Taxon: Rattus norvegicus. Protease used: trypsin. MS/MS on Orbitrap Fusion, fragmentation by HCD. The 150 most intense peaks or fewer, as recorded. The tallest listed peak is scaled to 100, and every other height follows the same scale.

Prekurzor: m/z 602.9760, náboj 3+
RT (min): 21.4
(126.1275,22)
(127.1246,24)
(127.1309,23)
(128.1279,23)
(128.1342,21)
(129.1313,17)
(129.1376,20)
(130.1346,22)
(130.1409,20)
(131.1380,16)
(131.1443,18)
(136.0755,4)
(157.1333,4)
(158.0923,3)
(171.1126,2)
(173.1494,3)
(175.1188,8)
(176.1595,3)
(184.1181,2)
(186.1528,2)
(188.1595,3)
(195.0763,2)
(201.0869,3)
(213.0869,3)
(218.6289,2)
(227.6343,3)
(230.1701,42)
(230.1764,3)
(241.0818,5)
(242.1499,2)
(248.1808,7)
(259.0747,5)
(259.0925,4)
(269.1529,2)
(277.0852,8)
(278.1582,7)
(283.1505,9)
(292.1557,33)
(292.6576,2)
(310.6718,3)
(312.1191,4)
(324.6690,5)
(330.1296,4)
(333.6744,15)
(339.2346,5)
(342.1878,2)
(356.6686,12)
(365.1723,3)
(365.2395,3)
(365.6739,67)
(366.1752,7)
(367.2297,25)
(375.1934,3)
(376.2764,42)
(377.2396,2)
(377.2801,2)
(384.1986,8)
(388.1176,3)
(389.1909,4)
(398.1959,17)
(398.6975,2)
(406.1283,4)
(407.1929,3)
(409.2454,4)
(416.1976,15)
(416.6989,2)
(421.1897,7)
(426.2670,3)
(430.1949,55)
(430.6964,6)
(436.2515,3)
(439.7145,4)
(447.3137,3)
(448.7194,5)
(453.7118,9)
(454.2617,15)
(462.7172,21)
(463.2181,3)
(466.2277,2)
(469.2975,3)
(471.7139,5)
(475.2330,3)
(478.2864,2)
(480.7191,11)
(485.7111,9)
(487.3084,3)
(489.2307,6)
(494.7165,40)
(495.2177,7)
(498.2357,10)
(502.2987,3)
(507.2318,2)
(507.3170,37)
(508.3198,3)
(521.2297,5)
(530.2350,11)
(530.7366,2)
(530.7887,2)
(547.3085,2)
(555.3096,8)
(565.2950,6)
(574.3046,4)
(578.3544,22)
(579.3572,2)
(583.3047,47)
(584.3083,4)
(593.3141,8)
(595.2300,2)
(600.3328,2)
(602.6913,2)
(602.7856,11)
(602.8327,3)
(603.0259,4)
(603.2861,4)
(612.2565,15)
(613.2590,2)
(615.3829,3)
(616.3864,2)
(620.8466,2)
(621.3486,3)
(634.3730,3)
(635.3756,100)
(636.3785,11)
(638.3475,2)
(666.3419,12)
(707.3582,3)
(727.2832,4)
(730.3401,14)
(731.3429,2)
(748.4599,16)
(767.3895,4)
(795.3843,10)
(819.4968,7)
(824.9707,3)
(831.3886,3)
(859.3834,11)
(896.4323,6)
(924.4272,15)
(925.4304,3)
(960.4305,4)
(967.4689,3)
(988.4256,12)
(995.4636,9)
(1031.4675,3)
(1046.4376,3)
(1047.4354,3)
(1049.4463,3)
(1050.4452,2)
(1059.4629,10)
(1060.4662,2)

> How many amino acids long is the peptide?
Its length is 12 residues.

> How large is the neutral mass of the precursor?
In daltons, 1805.906, from (m/z − 1.00728) × 3.

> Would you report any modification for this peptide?
Yes. Mods: a TMT 6/10/11-plex tag on the N-terminus, oxidation on M4 and a TMT 6/10/11-plex tag on K12.

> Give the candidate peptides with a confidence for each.
(tmt)-HSEM(ox)EEAIGAMK(tmt)
Estimated probability: 99%

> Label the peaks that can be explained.
126.13 tag reporter, 127.12 tag reporter, 127.13 tag reporter, 128.13 tag reporter, 128.13 tag reporter, 129.13 tag reporter, 129.14 tag reporter, 130.13 tag reporter, 130.14 tag reporter, 131.14 tag reporter, 131.14 tag reporter, 171.11 int IG, 184.12 b1++, 201.09 int EA, 218.63 b2-H2O++, 227.63 b2++, 230.17 whole tag, 241.08 int EE-H2O, 242.15 int AIG, 259.07 int EM(ox)-H2O, 259.09 int EE, 277.09 int EM(ox), 283.15 b3-H2O++, 292.16 b3++, 292.66 b3++ M+1, 312.12 int EEA-H2O, 330.13 int EEA, 339.23 a1+, 356.67 b4-H2O++, 365.67 b4++, 366.18 b4++ M+1, 367.23 b1+, 376.28 y1+, 377.28 y1+ M+1, 388.12 int EM(ox)E-H2O, 406.13 int EM(ox)E, 421.19 b5-H2O++, 426.27 a2+, 430.19 b5++, 430.70 b5++ M+1, 436.25 b2-H2O+, 454.26 b2+, 485.71 b6-H2O++, 494.72 b6++, 495.22 b6++ M+1, 507.32 y2+, 508.32 y2+ M+1, 521.23 b7-H2O++, 530.24 b7++, 530.74 b7++ M+1, 555.31 a3+, 565.30 b3-H2O+, 578.35 y3+, 579.36 y3+ M+1, 583.30 b3+, 584.31 b3+ M+1, 635.38 y4+, 636.38 y4+ M+1, 666.34 b4-CH4SO+, 730.34 b4+, 731.34 b4+ M+1, 748.46 y5+, 795.38 b5-CH4SO+, 819.50 y6+, 831.39 a5+, 859.38 b5+, 924.43 b6-CH4SO+, 925.43 b6-CH4SO+ M+1, 960.43 a6+, 988.43 b6+, 995.46 b7-CH4SO+, 1031.47 a7+, 1059.46 b7+, 1060.47 b7+ M+1

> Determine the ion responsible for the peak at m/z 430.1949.
The signal at m/z 430.1949 is annotated b5++: the first 5 residues (HSEME), charge 2+.